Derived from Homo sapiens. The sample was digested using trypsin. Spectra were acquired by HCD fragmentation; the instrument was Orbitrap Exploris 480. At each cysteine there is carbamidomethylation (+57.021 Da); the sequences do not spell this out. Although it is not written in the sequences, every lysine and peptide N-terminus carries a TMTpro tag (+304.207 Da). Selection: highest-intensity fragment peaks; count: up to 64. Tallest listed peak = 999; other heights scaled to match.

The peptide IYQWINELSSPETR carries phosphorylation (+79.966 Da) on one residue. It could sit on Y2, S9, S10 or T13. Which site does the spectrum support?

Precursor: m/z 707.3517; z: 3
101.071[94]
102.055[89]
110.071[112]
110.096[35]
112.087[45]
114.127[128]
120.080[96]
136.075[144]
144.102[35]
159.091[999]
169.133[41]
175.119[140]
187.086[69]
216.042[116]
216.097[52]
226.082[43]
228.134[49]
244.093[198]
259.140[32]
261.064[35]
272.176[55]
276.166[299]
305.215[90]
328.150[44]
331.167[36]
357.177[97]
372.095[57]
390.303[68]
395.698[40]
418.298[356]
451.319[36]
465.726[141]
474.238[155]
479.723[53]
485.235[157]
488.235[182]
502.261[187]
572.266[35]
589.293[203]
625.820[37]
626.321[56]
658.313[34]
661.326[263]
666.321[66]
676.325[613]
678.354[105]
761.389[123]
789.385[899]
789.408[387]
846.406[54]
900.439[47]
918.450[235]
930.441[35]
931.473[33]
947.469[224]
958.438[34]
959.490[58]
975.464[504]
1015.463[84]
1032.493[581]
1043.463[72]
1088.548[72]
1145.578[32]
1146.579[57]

y6 at 676.325, b3 at 789.385 and y9 at 1032.493 can be explained by Y2 but not by S9. Looking at y6 at 676.325, b3 at 789.385 and y9 at 1032.493, the match is with Y2, not with S10. The ion evidence from y6 at 676.325, b3 at 789.385 and y9 at 1032.493 matches a modified Y2 and not a modification on T13. So it is Y2: IY(ph)QWINELSSPETR.

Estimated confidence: high
Interpreted peaks: 159.091 -> imm(W), 789.385 -> b3, 676.325 -> y6, 1032.493 -> y9, 975.464 -> b4, 789.408 -> y7, 418.298 -> b1, 276.166 -> y2, 661.326 -> b2, 918.450 -> y8, 947.469 -> a4, 589.293 -> y5, 244.093 -> int NE, 502.261 -> y4, 485.235 -> y4-NH3, 136.075 -> imm(Y), 175.119 -> y1, 761.389 -> a3, 216.042 -> imm(Y(ph)), 357.177 -> int INE, 101.071 -> imm(Q), 305.215 -> intact tag, 102.055 -> imm(E), 1015.463 -> y9-NH3, 1088.548 -> b5, 390.303 -> a1, 372.095 -> int Y(ph)Q, 216.097 -> int NE-CO, 228.134 -> int IN, 900.439 -> y8-H2O, 112.087 -> imm(R-NH3), 328.150 -> int PET, 226.082 -> int NE-H2O, 572.266 -> y5-NH3, 958.438 -> b4-NH3, 658.313 -> y6-H2O, 1145.578 -> y10, 259.140 -> y2-NH3